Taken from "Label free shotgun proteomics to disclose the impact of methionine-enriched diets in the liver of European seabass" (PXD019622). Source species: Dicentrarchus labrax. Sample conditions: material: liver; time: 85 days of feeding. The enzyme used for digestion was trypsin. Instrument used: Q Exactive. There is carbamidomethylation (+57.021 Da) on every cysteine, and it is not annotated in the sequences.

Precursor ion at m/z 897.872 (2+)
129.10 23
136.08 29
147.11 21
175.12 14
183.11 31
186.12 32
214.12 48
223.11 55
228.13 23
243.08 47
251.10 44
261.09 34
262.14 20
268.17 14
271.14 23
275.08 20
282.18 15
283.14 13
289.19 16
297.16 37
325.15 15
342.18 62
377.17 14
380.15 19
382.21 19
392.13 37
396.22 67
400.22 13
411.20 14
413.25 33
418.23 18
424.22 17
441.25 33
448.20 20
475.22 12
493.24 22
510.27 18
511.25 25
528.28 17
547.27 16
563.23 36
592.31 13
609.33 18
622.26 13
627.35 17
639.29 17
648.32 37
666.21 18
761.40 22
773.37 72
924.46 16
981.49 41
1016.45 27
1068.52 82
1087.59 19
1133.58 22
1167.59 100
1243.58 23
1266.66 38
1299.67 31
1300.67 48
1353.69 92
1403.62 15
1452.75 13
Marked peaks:
mz,ion
147.11,y1
262.14,y2
377.17,y3
448.20,y4
563.23,y5
773.37,y7
1016.45,y9
1243.58,y12
1403.62,y13
261.09,b2
392.13,b3
666.21,b6
129.10,y1-H2O
243.08,b2-H2O
228.13,int(GGL)
275.08,int(CGG)
342.18,int(GGLN)
Candidate: [Acetyl]-SMMCGGLNEPIDADDK, 0.99
Mods: acetylation on the N-terminus; Formula: C71H115N19O29S3; Calculated monoisotopic mass: 1793.7270 Da; Bond coverage: 11 of 15; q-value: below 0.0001; Protein match: Cystatin-B (CYTB, E6ZIU0); Protein's organism: Dicentrarchus labrax; Precursor neutral mass: 1793.729 Da; Residues the ladder does not order: S1-M2, N8-E9, P10-I11